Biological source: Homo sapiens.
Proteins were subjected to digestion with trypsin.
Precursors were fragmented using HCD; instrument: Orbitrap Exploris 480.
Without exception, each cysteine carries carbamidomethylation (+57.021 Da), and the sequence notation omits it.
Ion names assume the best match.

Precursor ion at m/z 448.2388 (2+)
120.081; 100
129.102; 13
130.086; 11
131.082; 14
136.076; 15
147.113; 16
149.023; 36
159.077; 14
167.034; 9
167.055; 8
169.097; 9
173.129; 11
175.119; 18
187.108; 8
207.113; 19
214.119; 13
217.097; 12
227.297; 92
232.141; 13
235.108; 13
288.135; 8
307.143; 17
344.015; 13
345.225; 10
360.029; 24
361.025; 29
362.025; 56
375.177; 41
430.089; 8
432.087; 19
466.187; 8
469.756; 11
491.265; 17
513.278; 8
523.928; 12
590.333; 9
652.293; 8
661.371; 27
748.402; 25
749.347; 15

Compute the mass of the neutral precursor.
The expression (m/z − 1.00728) × 2 evaluates to 894.463 Da.

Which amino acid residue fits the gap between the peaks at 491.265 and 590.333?
Observed 99.068, residue mass 99.068, matched to valine (V).

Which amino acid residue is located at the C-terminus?
K = lysine.

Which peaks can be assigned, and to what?
y_1 = 147.113 | y_2 = 307.143 | y_4 = 491.265 | y_5 = 590.333 | y_6 = 661.371 | y_7 = 748.402 | b_2 = 235.108 | y_1-H2O = 129.102 | y_1-NH3 = 130.086 | b_2-H2O = 217.097 | b_3-H2O = 288.135 | a_2 = 207.113 | imm(F) = 120.081

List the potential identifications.
FSAVALCK
Posterior probability: 99%